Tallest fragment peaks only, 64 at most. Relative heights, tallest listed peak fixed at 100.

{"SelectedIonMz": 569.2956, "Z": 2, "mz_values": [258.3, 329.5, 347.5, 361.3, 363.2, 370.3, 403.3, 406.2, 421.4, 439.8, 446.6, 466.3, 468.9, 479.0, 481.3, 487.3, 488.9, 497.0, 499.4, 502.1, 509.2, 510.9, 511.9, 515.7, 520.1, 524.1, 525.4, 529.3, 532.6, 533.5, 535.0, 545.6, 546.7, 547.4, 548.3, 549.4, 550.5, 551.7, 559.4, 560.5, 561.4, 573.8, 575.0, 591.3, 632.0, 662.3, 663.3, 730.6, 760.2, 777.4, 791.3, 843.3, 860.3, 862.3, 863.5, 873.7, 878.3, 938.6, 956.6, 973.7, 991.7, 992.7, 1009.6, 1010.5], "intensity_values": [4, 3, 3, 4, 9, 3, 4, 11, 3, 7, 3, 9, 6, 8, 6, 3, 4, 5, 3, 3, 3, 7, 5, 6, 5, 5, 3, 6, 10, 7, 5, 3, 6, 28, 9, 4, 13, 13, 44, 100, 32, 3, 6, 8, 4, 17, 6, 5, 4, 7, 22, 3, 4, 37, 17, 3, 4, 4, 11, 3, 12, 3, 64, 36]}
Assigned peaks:
y3+ 361.3
y5+ 547.4
y6+ 662.3
y7+ 791.3
y8+ 862.3
y9+ 1009.6
b5+ 591.3
b7+ 777.4
b8+ 878.3
y5-H2O+ 529.3
b2-H2O+ 258.3
b8-H2O+ 860.3
precursor-H2O++ 560.5
y5+ 13C 548.3
y6+ 13C 663.3
y8+ 13C 863.5
y9+ 13C 1010.5
Likeliest peptide: KFAEDGETLK
Assignment confidence: secure
PTMs: none
Explained intensity: 54%
Bond coverage: 7 of 9
Source protein: Transaldolase (M408DRAFT_67204, A0A0C2XL39)
Protein positions: 307-316

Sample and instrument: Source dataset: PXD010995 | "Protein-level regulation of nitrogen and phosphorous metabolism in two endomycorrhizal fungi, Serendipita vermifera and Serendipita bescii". Taxon: Serendipita vermifera MAFF 305830. The study characterises how two endomycorrhizal Serendipitaceae fungi, Serendipita vermifera and Serendipita bescii, respond at the protein level to nitrogen or phosphorus starvation in vitro. Each fungus was grown in control, nitrogen-starved and phosphorus-starved conditions in biological triplicate, and the culture supernatant proteome was profiled, mostly with duplicate injections. Digestion enzyme: trypsin. The fragment scans are low resolution (about ±0.5 m/z).